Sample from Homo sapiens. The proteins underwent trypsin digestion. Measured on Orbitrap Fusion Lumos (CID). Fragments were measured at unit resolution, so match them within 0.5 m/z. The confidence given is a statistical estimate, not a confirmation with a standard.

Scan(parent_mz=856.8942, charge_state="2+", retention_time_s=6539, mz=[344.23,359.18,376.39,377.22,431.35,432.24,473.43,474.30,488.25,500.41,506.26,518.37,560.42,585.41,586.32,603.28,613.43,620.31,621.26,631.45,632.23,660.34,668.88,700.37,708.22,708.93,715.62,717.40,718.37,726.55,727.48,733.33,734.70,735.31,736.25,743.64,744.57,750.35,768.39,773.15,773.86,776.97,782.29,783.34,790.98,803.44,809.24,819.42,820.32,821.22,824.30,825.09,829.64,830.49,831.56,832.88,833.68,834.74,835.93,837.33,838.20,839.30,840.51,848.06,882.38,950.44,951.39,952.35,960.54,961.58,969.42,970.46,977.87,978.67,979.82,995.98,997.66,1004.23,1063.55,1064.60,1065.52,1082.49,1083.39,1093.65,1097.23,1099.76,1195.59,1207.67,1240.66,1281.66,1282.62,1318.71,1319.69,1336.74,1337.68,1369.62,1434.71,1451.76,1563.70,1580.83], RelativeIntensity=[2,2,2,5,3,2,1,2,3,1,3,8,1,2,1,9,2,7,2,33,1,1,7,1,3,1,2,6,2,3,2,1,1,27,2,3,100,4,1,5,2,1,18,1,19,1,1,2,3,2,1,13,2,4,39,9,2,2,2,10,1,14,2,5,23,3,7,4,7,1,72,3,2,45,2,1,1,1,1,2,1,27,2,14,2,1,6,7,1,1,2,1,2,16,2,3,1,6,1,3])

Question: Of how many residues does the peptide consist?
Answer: Length: 13 residues.

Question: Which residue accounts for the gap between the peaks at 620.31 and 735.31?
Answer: The gap equals 115.00 and corresponds to aspartate (D), which has a residue mass of 115.03.

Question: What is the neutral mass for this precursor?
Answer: Neutral mass = 2 × (m/z − 1.00728) = 1711.774 Da.

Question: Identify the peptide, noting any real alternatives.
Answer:
1. (tmt)-NSSLLSFDNEDEN - 0.99

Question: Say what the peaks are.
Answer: 344.23 -> b1; 377.22 -> y3; 431.35 -> b2; 488.25 -> y4-H2O; 506.26 -> y4; 518.37 -> b3; 603.28 -> y5-NH3; 620.31 -> y5; 621.26 -> y5 13C; 631.45 -> b4; 717.40 -> y6-H2O; 726.55 -> b5-H2O; 735.31 -> y6; 736.25 -> y6 13C; 744.57 -> b5; 831.56 -> b6; 848.06 -> parent-H2O²⁺; 882.38 -> y7; 951.39 -> y8-H2O; 960.54 -> b7-H2O; 969.42 -> y8; 970.46 -> y8 13C; 978.67 -> b7; 979.82 -> b7 13C; 1064.60 -> y9-H2O; 1082.49 -> y9; 1083.39 -> y9 13C; 1093.65 -> b8; 1195.59 -> y10; 1207.67 -> b9; 1282.62 -> y11; 1319.69 -> b10-NH3; 1336.74 -> b10; 1337.68 -> b10 13C; 1369.62 -> y12; 1451.76 -> b11; 1580.83 -> b12